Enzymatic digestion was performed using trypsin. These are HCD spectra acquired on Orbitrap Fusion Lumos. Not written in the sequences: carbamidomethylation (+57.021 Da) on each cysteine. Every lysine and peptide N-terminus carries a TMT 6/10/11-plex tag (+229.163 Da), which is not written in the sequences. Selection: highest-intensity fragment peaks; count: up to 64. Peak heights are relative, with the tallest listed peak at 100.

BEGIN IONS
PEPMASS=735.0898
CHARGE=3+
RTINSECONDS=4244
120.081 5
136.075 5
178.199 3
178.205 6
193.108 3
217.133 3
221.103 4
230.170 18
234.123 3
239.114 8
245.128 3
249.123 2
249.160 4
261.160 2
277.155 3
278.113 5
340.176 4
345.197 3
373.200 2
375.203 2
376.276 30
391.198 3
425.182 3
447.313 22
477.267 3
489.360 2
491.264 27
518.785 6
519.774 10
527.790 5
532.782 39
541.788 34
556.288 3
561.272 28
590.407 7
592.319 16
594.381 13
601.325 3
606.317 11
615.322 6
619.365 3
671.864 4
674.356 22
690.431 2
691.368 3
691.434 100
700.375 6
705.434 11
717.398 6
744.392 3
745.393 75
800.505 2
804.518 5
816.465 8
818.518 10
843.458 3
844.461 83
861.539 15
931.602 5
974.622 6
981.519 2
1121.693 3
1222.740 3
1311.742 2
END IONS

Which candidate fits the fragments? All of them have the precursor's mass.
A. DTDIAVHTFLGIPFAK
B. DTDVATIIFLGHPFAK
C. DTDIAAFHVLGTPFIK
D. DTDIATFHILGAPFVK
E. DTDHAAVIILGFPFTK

Choice A, DTDIAVHTFLGIPFAK. Counting the matched b and y ions gives 20 for A, 6 for B, 6 for C, 5 for D and 3 for E.

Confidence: very high, 99%
Fragment annotation:
m/z 120.081: imm. F
m/z 217.133: internal-PF-CO
m/z 221.103: internal-HT-H2O
m/z 230.170: cleaved tag
m/z 239.114: internal-HT
m/z 245.128: internal-PF
m/z 249.123: internal-TF
m/z 261.160: internal-FL
m/z 345.197: b1
m/z 376.276: y1
m/z 447.313: y2
m/z 491.264: b7++
m/z 532.782: b8-H2O++
m/z 541.788: b8++
m/z 561.272: b3
m/z 594.381: y3
m/z 606.317: b9-H2O++
m/z 615.322: b9++
m/z 671.864: b10++
m/z 674.356: b4
m/z 691.368: b11-H2O++
m/z 691.434: y4
m/z 700.375: b11++
m/z 717.398: a5
m/z 745.393: b5
m/z 804.518: y5
m/z 816.465: a6
m/z 844.461: b6
m/z 861.539: y6
m/z 974.622: y7
m/z 981.519: b7
m/z 1121.693: y8
m/z 1222.740: y9